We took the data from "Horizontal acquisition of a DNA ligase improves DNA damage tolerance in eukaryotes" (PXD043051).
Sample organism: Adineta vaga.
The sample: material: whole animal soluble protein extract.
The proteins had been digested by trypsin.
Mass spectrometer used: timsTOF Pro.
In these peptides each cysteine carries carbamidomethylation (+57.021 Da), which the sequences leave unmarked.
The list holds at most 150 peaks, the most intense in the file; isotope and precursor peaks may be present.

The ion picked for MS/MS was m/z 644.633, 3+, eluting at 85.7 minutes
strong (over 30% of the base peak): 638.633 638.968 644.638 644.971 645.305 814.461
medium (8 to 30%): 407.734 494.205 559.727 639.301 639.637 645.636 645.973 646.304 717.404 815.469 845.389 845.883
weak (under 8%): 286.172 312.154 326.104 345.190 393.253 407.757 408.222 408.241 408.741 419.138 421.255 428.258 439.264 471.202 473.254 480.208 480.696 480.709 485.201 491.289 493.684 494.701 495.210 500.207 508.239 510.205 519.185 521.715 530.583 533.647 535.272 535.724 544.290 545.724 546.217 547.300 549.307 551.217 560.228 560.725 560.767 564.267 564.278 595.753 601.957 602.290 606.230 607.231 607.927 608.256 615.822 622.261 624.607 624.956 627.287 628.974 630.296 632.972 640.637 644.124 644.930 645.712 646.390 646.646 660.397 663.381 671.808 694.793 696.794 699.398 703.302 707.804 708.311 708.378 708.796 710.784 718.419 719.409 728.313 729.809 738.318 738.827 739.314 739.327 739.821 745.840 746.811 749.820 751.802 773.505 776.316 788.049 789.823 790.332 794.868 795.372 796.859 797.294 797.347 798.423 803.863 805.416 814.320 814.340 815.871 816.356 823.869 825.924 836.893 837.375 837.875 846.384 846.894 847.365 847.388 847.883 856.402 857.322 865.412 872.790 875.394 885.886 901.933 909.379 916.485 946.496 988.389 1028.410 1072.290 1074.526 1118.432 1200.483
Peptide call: EITLAEYEMPGLMQLR, carrying a calcium ion in place of two protons (+37.947 Da) at an undetermined site (prob. 0.90)
Neutral mass: 1930.877 Da
Assigned peaks:
407.734 y7²⁺
439.264 b4-H2O
473.254 y8²⁺
547.300 y4
638.633 precursor-H2O³⁺
638.968 precursor-H2O³⁺ 13C
639.301 precursor-H2O³⁺ 13C2
639.637 precursor-H2O³⁺ 13C3
644.638 precursor³⁺
644.971 precursor³⁺ 13C
645.305 precursor³⁺ 13C2
645.636 precursor³⁺ 13C3
660.397 y5
717.404 y6
729.809 y12-NH3²⁺
738.318 y12²⁺
794.868 y13²⁺
795.372 y13²⁺ 13C
814.461 y7
815.469 y7 13C
845.389 y14²⁺
901.933 y15²⁺
1074.526 y9
1118.432 b9